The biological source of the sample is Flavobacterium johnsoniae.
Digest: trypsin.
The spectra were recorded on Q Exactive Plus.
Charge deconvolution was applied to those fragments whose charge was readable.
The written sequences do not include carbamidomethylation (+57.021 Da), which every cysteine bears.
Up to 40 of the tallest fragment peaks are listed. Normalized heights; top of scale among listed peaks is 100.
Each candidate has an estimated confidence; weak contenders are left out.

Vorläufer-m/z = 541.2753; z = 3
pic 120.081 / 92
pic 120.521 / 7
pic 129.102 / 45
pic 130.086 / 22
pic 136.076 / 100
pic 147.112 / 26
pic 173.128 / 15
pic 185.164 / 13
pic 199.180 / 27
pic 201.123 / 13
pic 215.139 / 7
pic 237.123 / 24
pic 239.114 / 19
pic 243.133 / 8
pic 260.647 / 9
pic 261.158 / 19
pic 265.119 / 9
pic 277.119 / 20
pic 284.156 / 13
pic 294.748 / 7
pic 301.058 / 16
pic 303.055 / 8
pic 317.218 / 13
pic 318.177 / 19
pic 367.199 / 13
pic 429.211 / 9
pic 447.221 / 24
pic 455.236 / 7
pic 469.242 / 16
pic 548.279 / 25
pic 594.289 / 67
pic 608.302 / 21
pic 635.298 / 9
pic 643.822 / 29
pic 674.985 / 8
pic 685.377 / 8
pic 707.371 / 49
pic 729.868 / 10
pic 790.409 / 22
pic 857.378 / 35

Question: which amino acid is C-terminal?
K = lysine.

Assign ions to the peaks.
136.076 imm. Y, 120.081 imm. F, 594.289 y5, 707.371 y6, 129.102 y1-H2O, 147.112 y1, 548.279 b5-H2O, 447.221 y4, 237.123 a2, 130.086 y1-NH3, 277.119 int FE, 261.158 y2, 318.177 y3, 173.128 int TV-CO, 201.123 int TV, 265.119 b2, 429.211 y4-H2O, 635.298 b6-H2O

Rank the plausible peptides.
TYTTVSYVIFEGNK
Estimated probability: 0.99
Could also be: -

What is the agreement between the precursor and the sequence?
Compared with the calculated m/z (541.2751), the error amounts to +0.3 ppm.